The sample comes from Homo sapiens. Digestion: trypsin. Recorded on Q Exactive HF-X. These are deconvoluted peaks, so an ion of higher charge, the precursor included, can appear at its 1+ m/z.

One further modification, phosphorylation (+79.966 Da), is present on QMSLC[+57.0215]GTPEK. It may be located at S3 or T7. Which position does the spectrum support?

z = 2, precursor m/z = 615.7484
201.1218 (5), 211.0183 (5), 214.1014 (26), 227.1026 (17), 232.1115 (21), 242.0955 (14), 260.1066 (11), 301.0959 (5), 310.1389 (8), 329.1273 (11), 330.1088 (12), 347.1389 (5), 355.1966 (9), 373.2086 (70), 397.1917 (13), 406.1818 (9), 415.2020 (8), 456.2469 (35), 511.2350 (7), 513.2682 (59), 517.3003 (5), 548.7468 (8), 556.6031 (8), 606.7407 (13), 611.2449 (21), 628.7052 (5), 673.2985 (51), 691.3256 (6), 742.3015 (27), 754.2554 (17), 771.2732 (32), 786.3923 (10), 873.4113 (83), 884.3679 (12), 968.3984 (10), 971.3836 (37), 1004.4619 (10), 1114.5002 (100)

So it is T7: QMSLC[+57.0215]GT[+79.9663]PEK. y5 at 611.2449, y6 at 771.2732 and y7 at 884.3679 will fit T7 but will not fit S3.

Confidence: very strong, 99%
Peak assignments: internal SL at 201.1218; internal PE at 227.1026; a2 at 232.1115; b2-H2O at 242.0955; b2 at 260.1066; b3-H2O at 329.1273; b3-NH3 at 330.1088; b3 at 347.1389; y3-H2O at 355.1966; y3 at 373.2086; y4-H3PO4 at 456.2469; y5-H3PO4 at 513.2682; precursor-H2O^2 at 606.7407; y5 at 611.2449; y6-H3PO4 at 673.2985; y6-NH3 at 754.2554; y6 at 771.2732; y8-H3PO4 at 873.4113; y7 at 884.3679; y8 at 971.3836; y9-H3PO4 at 1004.4619